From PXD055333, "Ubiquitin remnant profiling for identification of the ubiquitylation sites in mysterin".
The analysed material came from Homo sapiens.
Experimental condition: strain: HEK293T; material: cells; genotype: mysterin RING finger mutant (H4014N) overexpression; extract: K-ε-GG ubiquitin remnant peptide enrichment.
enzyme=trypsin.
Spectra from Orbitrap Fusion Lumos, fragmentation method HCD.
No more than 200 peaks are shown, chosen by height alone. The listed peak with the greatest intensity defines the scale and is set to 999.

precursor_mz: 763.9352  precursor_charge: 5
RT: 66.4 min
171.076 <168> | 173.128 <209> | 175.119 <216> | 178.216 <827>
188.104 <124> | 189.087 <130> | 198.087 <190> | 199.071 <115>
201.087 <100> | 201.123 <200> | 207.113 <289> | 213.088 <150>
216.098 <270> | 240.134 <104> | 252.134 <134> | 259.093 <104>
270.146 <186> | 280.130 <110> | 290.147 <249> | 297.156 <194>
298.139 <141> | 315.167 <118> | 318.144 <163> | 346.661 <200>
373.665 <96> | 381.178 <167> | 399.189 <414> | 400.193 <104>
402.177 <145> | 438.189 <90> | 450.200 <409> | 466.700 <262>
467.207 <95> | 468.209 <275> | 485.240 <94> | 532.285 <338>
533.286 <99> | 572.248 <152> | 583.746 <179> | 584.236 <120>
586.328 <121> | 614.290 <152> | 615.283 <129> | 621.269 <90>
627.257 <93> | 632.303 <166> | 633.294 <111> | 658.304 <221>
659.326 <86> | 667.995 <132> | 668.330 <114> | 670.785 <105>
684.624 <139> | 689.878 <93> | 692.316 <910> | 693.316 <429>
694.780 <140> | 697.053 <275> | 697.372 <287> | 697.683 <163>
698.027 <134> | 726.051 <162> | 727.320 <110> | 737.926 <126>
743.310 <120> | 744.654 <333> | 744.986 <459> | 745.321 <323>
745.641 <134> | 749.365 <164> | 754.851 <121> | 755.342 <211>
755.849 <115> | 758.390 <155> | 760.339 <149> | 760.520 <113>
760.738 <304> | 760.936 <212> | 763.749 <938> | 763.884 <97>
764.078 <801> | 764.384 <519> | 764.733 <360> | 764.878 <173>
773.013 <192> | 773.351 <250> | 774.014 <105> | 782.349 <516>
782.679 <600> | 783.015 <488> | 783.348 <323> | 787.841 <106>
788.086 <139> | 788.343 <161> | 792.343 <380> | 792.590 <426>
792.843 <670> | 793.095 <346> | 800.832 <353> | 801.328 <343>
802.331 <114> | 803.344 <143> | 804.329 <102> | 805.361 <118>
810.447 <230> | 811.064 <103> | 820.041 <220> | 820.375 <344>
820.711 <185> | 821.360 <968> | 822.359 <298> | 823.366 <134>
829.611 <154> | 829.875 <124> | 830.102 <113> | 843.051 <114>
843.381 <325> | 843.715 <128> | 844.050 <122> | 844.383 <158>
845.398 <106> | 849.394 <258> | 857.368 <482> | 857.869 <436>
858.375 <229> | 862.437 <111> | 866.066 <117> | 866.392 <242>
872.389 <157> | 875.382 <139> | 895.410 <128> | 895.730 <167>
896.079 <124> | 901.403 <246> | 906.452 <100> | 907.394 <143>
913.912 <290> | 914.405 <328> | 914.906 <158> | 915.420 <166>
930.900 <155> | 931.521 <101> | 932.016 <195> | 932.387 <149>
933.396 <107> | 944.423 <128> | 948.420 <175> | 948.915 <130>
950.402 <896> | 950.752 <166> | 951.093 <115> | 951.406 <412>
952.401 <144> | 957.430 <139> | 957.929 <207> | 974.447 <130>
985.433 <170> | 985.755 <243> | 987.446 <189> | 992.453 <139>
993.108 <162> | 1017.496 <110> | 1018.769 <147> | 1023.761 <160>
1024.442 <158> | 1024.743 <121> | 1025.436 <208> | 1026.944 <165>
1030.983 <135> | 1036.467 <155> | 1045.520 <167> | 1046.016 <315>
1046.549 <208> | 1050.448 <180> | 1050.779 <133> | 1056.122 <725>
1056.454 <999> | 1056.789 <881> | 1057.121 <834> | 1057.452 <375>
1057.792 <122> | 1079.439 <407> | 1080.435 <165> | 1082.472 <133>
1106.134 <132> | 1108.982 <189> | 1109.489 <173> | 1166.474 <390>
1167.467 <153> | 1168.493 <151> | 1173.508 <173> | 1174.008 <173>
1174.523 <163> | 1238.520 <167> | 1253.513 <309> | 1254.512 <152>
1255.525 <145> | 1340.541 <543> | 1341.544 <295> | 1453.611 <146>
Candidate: QSVTSFPDADAFHHQVHDDDLLSSSEEEC[Carbamidomethyl]K[GG]DR [0.90]
Molecular formula: C158H235N47O62S; Precursor mass error: -0.1 ppm; Matched intensity: 35%; Bonds covered: 16 of 31; Species: Homo sapiens
Peak annotations: 175.119 y1; 290.147 y2; 532.285 y3; 692.316 y4; 346.661 y4²⁺; 821.360 y5; 950.402 y6; 1079.439 y7; 1166.474 y8; 583.746 y8²⁺; 1253.513 y9; 627.257 y9²⁺; 1340.541 y10; 670.785 y10²⁺; 1453.611 y11; 727.320 y11²⁺; 985.433 y24³⁺; 1023.761 y25³⁺; 1056.122 y26³⁺; 216.098 b2; 315.167 b3; 788.343 b21³⁺; 803.344 y5-H2O; 804.329 y5-NH3; 402.177 y5-H2O²⁺; 932.387 y6-H2O; 466.700 y6-H2O²⁺; 198.087 b2-H2O; 199.071 b2-NH3; 297.156 b3-H2O; 298.139 b3-NH3; 399.189 b4-NH3; 485.240 b5-H2O; 632.303 b6-H2O; 633.294 b6-NH3; 915.420 b9-H2O; 944.423 b17-NH3²⁺; 1173.508 b21-NH3²⁺; 188.104 a2; 760.339 precursor-H2O⁵⁺; 760.520 precursor-NH3⁵⁺; 400.193 b4-NH3 isotope; 533.286 y3 isotope; 693.316 y4 isotope; 822.359 y5 isotope; 823.366 y5 2nd isotope; 933.396 y6-H2O isotope; 951.406 y6 isotope; 952.401 y6 2nd isotope; 1056.454 y26³⁺ isotope; 1056.789 y26³⁺ 2nd isotope; 1057.121 y26³⁺ 3rd isotope; 1080.435 y7 isotope; 1174.008 b21-NH3²⁺ isotope; 1254.512 y9 isotope; 1255.525 y9 2nd isotope; 1341.544 y10 isotope